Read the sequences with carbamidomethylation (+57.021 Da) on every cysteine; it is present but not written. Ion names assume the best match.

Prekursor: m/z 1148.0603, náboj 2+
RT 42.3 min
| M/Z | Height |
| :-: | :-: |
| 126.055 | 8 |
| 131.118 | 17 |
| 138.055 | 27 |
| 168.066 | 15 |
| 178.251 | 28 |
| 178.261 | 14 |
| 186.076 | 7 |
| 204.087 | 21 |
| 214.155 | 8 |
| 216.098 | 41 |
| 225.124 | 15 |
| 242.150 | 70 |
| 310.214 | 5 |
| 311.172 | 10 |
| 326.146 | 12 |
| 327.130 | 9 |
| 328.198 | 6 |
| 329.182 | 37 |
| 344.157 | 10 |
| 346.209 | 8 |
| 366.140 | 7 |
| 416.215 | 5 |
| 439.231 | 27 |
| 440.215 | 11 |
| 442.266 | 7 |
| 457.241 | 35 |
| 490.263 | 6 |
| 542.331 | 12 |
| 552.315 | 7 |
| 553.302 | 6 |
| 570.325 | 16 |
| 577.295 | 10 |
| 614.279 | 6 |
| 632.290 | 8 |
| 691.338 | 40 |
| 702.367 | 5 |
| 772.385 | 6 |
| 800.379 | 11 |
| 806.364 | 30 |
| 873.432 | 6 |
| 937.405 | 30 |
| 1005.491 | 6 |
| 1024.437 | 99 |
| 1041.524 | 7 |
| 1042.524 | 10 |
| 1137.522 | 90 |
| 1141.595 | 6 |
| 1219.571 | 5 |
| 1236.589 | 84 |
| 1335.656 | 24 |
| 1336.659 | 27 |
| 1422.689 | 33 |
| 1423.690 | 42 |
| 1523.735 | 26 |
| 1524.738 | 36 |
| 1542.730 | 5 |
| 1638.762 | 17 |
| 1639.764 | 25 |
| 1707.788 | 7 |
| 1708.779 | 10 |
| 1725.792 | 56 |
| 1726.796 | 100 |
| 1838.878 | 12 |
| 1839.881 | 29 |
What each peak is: {"490.263": "y4", "577.295": "y5 +S", "691.338": "y6 +N", "806.364": "y7 +D", "937.405": "y8 +M", "1024.437": "y9 +S", "1137.522": "y10 +L", "1236.589": "y11 +V", "1335.656": "y12 +V", "1422.689": "y13 +S", "1523.735": "y14 +T", "1638.762": "y15 +D", "1725.792": "y16 +S", "1838.878": "y17 +I", "242.150": "b2 +LQ", "329.182": "b3 +S", "457.241": "b4 +Q", "570.325": "b5 +I", "772.385": "b7 +SD", "873.432": "b8 +T", "1219.571": "y11-NH3", "1707.788": "y16-H2O", "1708.779": "y16-NH3", "225.124": "b2-NH3", "311.172": "b3-H2O", "439.231": "b4-H2O", "440.215": "b4-NH3", "552.315": "b5-H2O", "553.302": "b5-NH3", "1041.524": "b10-H2O", "214.155": "a2", "542.331": "a5", "216.098": "internal QS", "326.146": "internal QSQ-H2O", "344.157": "internal QSQ", "416.215": "internal SQIS", "1336.659": "y12+i", "1423.690": "y13+i", "1524.738": "y14+i", "1639.764": "y15+i", "1726.796": "y16+i"}
Assignment: LQSQISDTSVVLSMDNSRSLD
Certainty: very strong
PTMs: none; Share of listed intensity explained: 81%; Observed mass: 2294.106 Da; Termini: one end was not made by the enzyme; Stretches of unproven order: L1-Q2, R18-D21

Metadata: Organism of origin: Homo sapiens. Sample conditions: material: cell lysate affinity pull-down; extract: anti-HA pull-down. Enzymatic digestion was performed using Glu-C. Mass spectrometer Orbitrap Fusion Lumos, fragmentation HCD.